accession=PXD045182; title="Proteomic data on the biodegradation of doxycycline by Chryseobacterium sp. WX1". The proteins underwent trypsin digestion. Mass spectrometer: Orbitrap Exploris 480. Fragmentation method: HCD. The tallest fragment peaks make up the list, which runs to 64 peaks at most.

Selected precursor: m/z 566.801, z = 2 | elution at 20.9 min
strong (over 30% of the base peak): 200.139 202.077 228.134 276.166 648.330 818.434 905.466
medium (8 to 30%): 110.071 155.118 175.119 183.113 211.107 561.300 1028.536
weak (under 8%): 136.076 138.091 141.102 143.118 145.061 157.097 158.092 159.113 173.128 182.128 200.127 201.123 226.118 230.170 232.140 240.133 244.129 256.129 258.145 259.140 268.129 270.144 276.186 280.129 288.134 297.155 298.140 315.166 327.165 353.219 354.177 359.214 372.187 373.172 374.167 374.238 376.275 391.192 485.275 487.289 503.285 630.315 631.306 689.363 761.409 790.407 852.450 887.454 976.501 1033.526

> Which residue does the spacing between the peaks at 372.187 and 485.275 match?
The interval measures 113.088 and matches leucine or isoleucine (L/I), residue mass 113.084.

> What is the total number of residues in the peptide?
Length: 11 residues.

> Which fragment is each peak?
145.061 [int(SG)] | 158.092 [y1-NH3] | 173.128 [int(LS-CO)] | 175.119 [y1] | 183.113 [int(LS-H2O)] | 200.139 [a2] | 201.123 [int(LS)] | 211.107 [b2-NH3] | 228.134 [b2] | 240.133 [int(LSG-H2O)] | 258.145 [int(LSG)] | 259.140 [y2-NH3] | 276.166 [y2] | 297.155 [b3-H2O] | 298.140 [b3-NH3] | 315.166 [b3] | 354.177 [b4-H2O] | 372.187 [b4] | 373.172 [int(SGID)] | 374.167 [y3-NH3] | 391.192 [y3] | 485.275 [b5] | 561.300 [y5] | 630.315 [y6-H2O] | 631.306 [y6-NH3] | 648.330 [y6] | 761.409 [y7] | 818.434 [y8] | 887.454 [y9-H2O] | 905.466 [y9]

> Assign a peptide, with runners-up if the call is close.
NLSGISGIDTR
Conf.: firm, 99%
Not ruled out: none found

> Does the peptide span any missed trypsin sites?
Zero.

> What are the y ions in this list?
y1, y2, y3, y5, y6, y7, y8 and y9.

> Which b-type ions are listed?
b2, b3, b4 and b5.